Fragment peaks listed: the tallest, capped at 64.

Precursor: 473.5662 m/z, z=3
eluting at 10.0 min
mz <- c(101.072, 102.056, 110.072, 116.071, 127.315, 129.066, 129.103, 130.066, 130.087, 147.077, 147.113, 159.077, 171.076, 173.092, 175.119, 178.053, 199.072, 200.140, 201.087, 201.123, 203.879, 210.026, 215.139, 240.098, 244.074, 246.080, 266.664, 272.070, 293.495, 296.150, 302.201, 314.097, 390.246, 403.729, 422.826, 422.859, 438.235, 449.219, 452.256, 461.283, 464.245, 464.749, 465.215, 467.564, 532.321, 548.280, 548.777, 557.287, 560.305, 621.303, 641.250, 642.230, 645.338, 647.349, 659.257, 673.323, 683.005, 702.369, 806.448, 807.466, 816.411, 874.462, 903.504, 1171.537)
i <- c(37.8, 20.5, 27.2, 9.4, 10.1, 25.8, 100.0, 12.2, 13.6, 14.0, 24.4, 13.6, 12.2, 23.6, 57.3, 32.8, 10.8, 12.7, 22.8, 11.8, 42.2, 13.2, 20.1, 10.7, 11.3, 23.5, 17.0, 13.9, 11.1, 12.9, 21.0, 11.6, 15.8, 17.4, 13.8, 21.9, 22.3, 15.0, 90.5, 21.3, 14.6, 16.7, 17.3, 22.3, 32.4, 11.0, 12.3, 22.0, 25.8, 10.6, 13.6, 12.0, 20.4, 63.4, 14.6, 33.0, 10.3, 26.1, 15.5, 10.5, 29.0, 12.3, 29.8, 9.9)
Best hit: QC[Carbamidomethyl]QQNLDAASKR
Match confidence: 99%
Other possibilities: none close
Modified residues: carbamidomethylation on C2 | Calculated mass: 1417.6732 Da | Protein's organism: Homo sapiens
Explained peaks:
101.072 a1+
175.119 y1+
266.664 y5++
272.070 b2-NH3+
390.246 y3+
461.283 y4+
467.564 precursor-H2O+++
532.321 y5+
557.287 y10-NH3++
641.250 b5-H2O+
642.230 b5-NH3+
647.349 y6+
659.257 b5+

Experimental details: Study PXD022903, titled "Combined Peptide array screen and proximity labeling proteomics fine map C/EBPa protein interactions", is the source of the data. Species sampled: Homo sapiens. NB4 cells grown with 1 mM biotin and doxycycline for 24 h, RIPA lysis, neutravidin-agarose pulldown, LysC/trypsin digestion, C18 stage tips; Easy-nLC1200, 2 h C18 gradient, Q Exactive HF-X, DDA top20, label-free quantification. Recorded for this sample: strain: NB4; material: cells; extract: neutravidin pulldown of biotinylated proteins; method: BioID, label-free DDA, Q Exactive HF-X. The proteins underwent trypsin digestion. The method of fragmentation was HCD.